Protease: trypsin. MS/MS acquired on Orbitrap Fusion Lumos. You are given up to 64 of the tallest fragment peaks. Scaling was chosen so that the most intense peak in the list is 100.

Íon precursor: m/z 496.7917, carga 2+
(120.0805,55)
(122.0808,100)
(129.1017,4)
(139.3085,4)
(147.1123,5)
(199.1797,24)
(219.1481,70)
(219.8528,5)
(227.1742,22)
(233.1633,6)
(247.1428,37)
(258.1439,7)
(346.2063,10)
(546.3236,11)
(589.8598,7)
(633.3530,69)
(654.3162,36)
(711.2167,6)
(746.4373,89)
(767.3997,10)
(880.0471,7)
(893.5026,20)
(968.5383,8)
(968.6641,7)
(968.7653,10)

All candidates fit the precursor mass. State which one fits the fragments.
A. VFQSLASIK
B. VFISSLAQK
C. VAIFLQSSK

B

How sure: 0.99
Peak annotations:
y1 147.11
y3 346.21
y5 546.32
y6 633.35
y7 746.44
y8 893.50
b2 247.14
y1-H2O 129.10
y2-NH3 258.14
a2 219.15
Imm-F 120.08